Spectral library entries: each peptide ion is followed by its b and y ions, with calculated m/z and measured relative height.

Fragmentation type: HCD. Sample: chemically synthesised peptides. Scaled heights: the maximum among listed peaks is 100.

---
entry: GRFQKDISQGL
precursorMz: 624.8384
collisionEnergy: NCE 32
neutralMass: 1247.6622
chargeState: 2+
data:
- mz: 132.102
  intensity: 16
  annotation: "y1"
- mz: 189.123
  intensity: 16
  annotation: "y2"
- mz: 214.130
  intensity: 9
  annotation: "b2"
- mz: 317.182
  intensity: 15
  annotation: "y3"
- mz: 361.198
  intensity: 5
  annotation: "b3"
- mz: 366.693
  intensity: 15
  annotation: "b6 2+"
- mz: 404.214
  intensity: 13
  annotation: "y4"
- mz: 423.235
  intensity: 14
  annotation: "b7 2+"
- mz: 466.751
  intensity: 10
  annotation: "b8 2+"
- mz: 489.257
  intensity: 30
  annotation: "b4"
- mz: 517.298
  intensity: 8
  annotation: "y5"
- mz: 530.780
  intensity: 33
  annotation: "b9 2+"
- mz: 559.291
  intensity: 20
  annotation: "b10 2+"
- mz: 617.352
  intensity: 26
  annotation: "b5"
- mz: 632.325
  intensity: 3
  annotation: "y6"
- mz: 732.379
  intensity: 100
  annotation: "b6"
- mz: 760.420
  intensity: 7
  annotation: "y7"
- mz: 845.463
  intensity: 53
  annotation: "b7"
- mz: 888.479
  intensity: 2
  annotation: "y8"
- mz: 932.495
  intensity: 32
  annotation: "b8"
- mz: 1035.547
  intensity: 3
  annotation: "y9"
- mz: 1060.553
  intensity: 10
  annotation: "b9"

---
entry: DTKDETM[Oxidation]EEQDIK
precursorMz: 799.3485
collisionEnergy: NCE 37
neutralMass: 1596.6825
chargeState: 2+
data:
- mz: 147.113
  intensity: 78
  annotation: "y1"
- mz: 217.082
  intensity: 13
  annotation: "b2"
- mz: 260.197
  intensity: 100
  annotation: "y2"
- mz: 345.177
  intensity: 20
  annotation: "b3"
- mz: 375.224
  intensity: 27
  annotation: "y3"
- mz: 460.204
  intensity: 47
  annotation: "b4"
- mz: 503.282
  intensity: 24
  annotation: "y4"
- mz: 548.211
  intensity: 2
  annotation: "b9 2+"
- mz: 589.246
  intensity: 17
  annotation: "b5"
- mz: 632.325
  intensity: 27
  annotation: "y5"
- mz: 690.294
  intensity: 8
  annotation: "b6"
- mz: 691.311
  intensity: 16
  annotation: "y11 2+"
- mz: 741.835
  intensity: 8
  annotation: "y12 2+"
- mz: 761.368
  intensity: 20
  annotation: "y6"
- mz: 837.329
  intensity: 4
  annotation: "b7"
- mz: 908.403
  intensity: 12
  annotation: "y7"
- mz: 966.372
  intensity: 7
  annotation: "b8"
- mz: 1009.451
  intensity: 19
  annotation: "y8"
- mz: 1095.415
  intensity: 5
  annotation: "b9"
- mz: 1138.493
  intensity: 11
  annotation: "y9"
- mz: 1223.473
  intensity: 6
  annotation: "b10"
- mz: 1253.520
  intensity: 26
  annotation: "y10"
- mz: 1338.500
  intensity: 9
  annotation: "b11"

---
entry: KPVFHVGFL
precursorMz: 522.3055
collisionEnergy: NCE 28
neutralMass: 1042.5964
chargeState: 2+
data:
- mz: 132.102
  intensity: 18
  annotation: "y1"
- mz: 226.155
  intensity: 6
  annotation: "b2"
- mz: 279.170
  intensity: 32
  annotation: "y2"
- mz: 305.179
  intensity: 9
  annotation: "b5 2+"
- mz: 325.223
  intensity: 12
  annotation: "b3"
- mz: 336.192
  intensity: 9
  annotation: "y3"
- mz: 354.713
  intensity: 10
  annotation: "b6 2+"
- mz: 383.224
  intensity: 31
  annotation: "b7 2+"
- mz: 435.260
  intensity: 14
  annotation: "y4"
- mz: 456.758
  intensity: 45
  annotation: "b8 2+"
- mz: 458.258
  intensity: 36
  annotation: "y8 2+"
- mz: 472.292
  intensity: 8
  annotation: "b4"
- mz: 572.319
  intensity: 17
  annotation: "y5"
- mz: 609.351
  intensity: 36
  annotation: "b5"
- mz: 708.419
  intensity: 27
  annotation: "b6"
- mz: 719.388
  intensity: 18
  annotation: "y6"
- mz: 765.441
  intensity: 21
  annotation: "b7"
- mz: 818.456
  intensity: 19
  annotation: "y7"
- mz: 912.509
  intensity: 9
  annotation: "b8"
- mz: 915.509
  intensity: 100
  annotation: "y8"

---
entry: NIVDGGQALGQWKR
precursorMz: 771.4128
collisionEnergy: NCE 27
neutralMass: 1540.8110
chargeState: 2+
data:
- mz: 175.119
  intensity: 29
  annotation: "y1"
- mz: 228.134
  intensity: 86
  annotation: "b2"
- mz: 327.203
  intensity: 29
  annotation: "b3"
- mz: 550.802
  intensity: 43
  annotation: "y10 2+"
- mz: 608.315
  intensity: 29
  annotation: "y11 2+"
- mz: 657.849
  intensity: 86
  annotation: "y12 2+"
- mz: 674.373
  intensity: 43
  annotation: "y5"
- mz: 787.457
  intensity: 14
  annotation: "y6"
- mz: 858.494
  intensity: 29
  annotation: "y7"
- mz: 1043.574
  intensity: 14
  annotation: "y9"
- mz: 1100.596
  intensity: 43
  annotation: "y10"
- mz: 1215.623
  intensity: 100
  annotation: "y11"
- mz: 1314.691
  intensity: 71
  annotation: "y12"

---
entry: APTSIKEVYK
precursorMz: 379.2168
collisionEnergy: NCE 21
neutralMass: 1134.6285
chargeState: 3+
data:
- mz: 147.113
  intensity: 4
  annotation: "y1"
- mz: 169.097
  intensity: 5
  annotation: "b2"
- mz: 310.176
  intensity: 2
  annotation: "y2"
- mz: 390.237
  intensity: 1
  annotation: "y6 2+"
- mz: 409.245
  intensity: 2
  annotation: "y3"
- mz: 433.753
  intensity: 6
  annotation: "y7 2+"
- mz: 484.277
  intensity: 50
  annotation: "y8 2+"
- mz: 532.803
  intensity: 100
  annotation: "y9 2+"
- mz: 538.287
  intensity: 5
  annotation: "y4"
- mz: 666.382
  intensity: 2
  annotation: "y5"
- mz: 779.466
  intensity: 1
  annotation: "y6"
- mz: 866.498
  intensity: 5
  annotation: "y7"
- mz: 967.546
  intensity: 2
  annotation: "y8"

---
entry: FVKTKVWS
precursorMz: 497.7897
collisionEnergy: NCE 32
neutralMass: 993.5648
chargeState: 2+
data:
- mz: 106.050
  intensity: 7
  annotation: "y1"
- mz: 247.144
  intensity: 26
  annotation: "b2"
- mz: 292.129
  intensity: 22
  annotation: "y2"
- mz: 374.721
  intensity: 28
  annotation: "y6 2+"
- mz: 391.198
  intensity: 2
  annotation: "y3"
- mz: 424.255
  intensity: 14
  annotation: "y7 2+"
- mz: 445.268
  intensity: 18
  annotation: "b7 2+"
- mz: 476.287
  intensity: 10
  annotation: "b4"
- mz: 519.293
  intensity: 10
  annotation: "y4"
- mz: 604.382
  intensity: 9
  annotation: "b5"
- mz: 620.340
  intensity: 32
  annotation: "y5"
- mz: 703.450
  intensity: 20
  annotation: "b6"
- mz: 748.435
  intensity: 100
  annotation: "y6"
- mz: 847.504
  intensity: 15
  annotation: "y7"
- mz: 889.529
  intensity: 3
  annotation: "b7"

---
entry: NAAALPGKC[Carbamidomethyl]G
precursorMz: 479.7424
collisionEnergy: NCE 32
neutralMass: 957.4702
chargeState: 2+
data:
- mz: 186.087
  intensity: 33
  annotation: "b2"
- mz: 236.070
  intensity: 8
  annotation: "y2"
- mz: 257.124
  intensity: 31
  annotation: "b3"
- mz: 259.623
  intensity: 2
  annotation: "y5 2+"
- mz: 328.162
  intensity: 17
  annotation: "b4"
- mz: 364.165
  intensity: 9
  annotation: "y3"
- mz: 421.186
  intensity: 6
  annotation: "y4"
- mz: 441.246
  intensity: 1
  annotation: "b5"
- mz: 518.239
  intensity: 100
  annotation: "y5"
- mz: 631.323
  intensity: 16
  annotation: "y6"
- mz: 702.360
  intensity: 7
  annotation: "y7"
- mz: 773.397
  intensity: 9
  annotation: "y8"

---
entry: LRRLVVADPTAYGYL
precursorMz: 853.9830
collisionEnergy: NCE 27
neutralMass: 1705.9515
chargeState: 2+
data:
- mz: 295.165
  intensity: 3
  annotation: "y2"
- mz: 426.294
  intensity: 1
  annotation: "b3"
- mz: 462.293
  intensity: 35
  annotation: "b8 2+"
- mz: 515.250
  intensity: 4
  annotation: "y4"
- mz: 561.343
  intensity: 1
  annotation: "b10 2+"
- mz: 586.287
  intensity: 1
  annotation: "y5"
- mz: 596.862
  intensity: 4
  annotation: "b11 2+"
- mz: 678.393
  intensity: 5
  annotation: "b12 2+"
- mz: 706.904
  intensity: 6
  annotation: "b13 2+"
- mz: 784.388
  intensity: 85
  annotation: "y7"
- mz: 788.436
  intensity: 9
  annotation: "b14 2+"
- mz: 797.441
  intensity: 17
  annotation: "y14 2+"
- mz: 808.552
  intensity: 2
  annotation: "b7"
- mz: 923.578
  intensity: 100
  annotation: "b8"
- mz: 1437.774
  intensity: 1
  annotation: "y13"

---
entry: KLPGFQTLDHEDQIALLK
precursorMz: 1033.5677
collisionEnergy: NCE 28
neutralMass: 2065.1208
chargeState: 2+
data:
- mz: 147.113
  intensity: 3
  annotation: "y1"
- mz: 242.186
  intensity: 3
  annotation: "b2"
- mz: 260.197
  intensity: 7
  annotation: "y2"
- mz: 373.281
  intensity: 7
  annotation: "y3"
- mz: 444.318
  intensity: 10
  annotation: "y4"
- mz: 671.388
  intensity: 2
  annotation: "b6"
- mz: 685.461
  intensity: 3
  annotation: "y6"
- mz: 755.370
  intensity: 5
  annotation: "b13 2+"
- mz: 800.488
  intensity: 2
  annotation: "y7"
- mz: 811.912
  intensity: 5
  annotation: "b14 2+"
- mz: 847.431
  intensity: 15
  annotation: "b15 2+"
- mz: 864.452
  intensity: 2
  annotation: "y15 2+"
- mz: 903.973
  intensity: 23
  annotation: "b16 2+"
- mz: 912.978
  intensity: 100
  annotation: "y16 2+"
- mz: 929.530
  intensity: 2
  annotation: "y8"
- mz: 960.515
  intensity: 13
  annotation: "b17 2+"
- mz: 969.520
  intensity: 13
  annotation: "y17 2+"
- mz: 1000.546
  intensity: 5
  annotation: "b9"
- mz: 1066.589
  intensity: 10
  annotation: "y9"
- mz: 1181.616
  intensity: 5
  annotation: "y10"
- mz: 1294.700
  intensity: 2
  annotation: "y11"
- mz: 1381.675
  intensity: 5
  annotation: "b12"
- mz: 1395.748
  intensity: 5
  annotation: "y12"
- mz: 1509.733
  intensity: 2
  annotation: "b13"
- mz: 1824.949
  intensity: 3
  annotation: "y16"

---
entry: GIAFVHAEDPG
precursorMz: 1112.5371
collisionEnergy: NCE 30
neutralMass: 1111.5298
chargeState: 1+
data:
- mz: 171.113
  intensity: 4
  annotation: "b2"
- mz: 173.092
  intensity: 8
  annotation: "y2"
- mz: 242.150
  intensity: 27
  annotation: "b3"
- mz: 389.218
  intensity: 22
  annotation: "b4"
- mz: 488.287
  intensity: 14
  annotation: "b5"
- mz: 625.258
  intensity: 45
  annotation: "y6"
- mz: 625.346
  intensity: 52
  annotation: "b6"
- mz: 696.383
  intensity: 52
  annotation: "b7"
- mz: 724.326
  intensity: 6
  annotation: "y7"
- mz: 825.425
  intensity: 35
  annotation: "b8"
- mz: 871.394
  intensity: 6
  annotation: "y8"
- mz: 940.452
  intensity: 100
  annotation: "b9"

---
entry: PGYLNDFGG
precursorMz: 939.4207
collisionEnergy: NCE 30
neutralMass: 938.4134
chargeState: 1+
data:
- mz: 155.081
  intensity: 27
  annotation: "b2"
- mz: 280.129
  intensity: 8
  annotation: "y3"
- mz: 318.145
  intensity: 100
  annotation: "b3"
- mz: 431.229
  intensity: 26
  annotation: "b4"
- mz: 509.199
  intensity: 3
  annotation: "y5"
- mz: 545.272
  intensity: 28
  annotation: "b5"
- mz: 622.283
  intensity: 5
  annotation: "y6"
- mz: 660.299
  intensity: 46
  annotation: "b6"
- mz: 807.367
  intensity: 9
  annotation: "b7"

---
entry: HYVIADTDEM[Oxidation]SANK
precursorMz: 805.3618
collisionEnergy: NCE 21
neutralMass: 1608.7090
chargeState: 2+
data:
- mz: 261.156
  intensity: 10
  annotation: "y2"
- mz: 301.130
  intensity: 100
  annotation: "b2"
- mz: 400.198
  intensity: 46
  annotation: "b3"
- mz: 513.282
  intensity: 39
  annotation: "b4"
- mz: 584.319
  intensity: 23
  annotation: "b5"
- mz: 605.766
  intensity: 7
  annotation: "y11 2+"
- mz: 695.303
  intensity: 12
  annotation: "y6"
- mz: 699.346
  intensity: 18
  annotation: "b6"
- mz: 736.832
  intensity: 15
  annotation: "y13 2+"
- mz: 810.330
  intensity: 7
  annotation: "y7"
- mz: 911.378
  intensity: 19
  annotation: "y8"
- mz: 915.421
  intensity: 11
  annotation: "b8"
- mz: 1026.404
  intensity: 23
  annotation: "y9"
- mz: 1097.442
  intensity: 38
  annotation: "y10"
- mz: 1210.526
  intensity: 53
  annotation: "y11"
- mz: 1309.594
  intensity: 88
  annotation: "y12"
- mz: 1349.568
  intensity: 8
  annotation: "b12"
- mz: 1472.657
  intensity: 15
  annotation: "y13"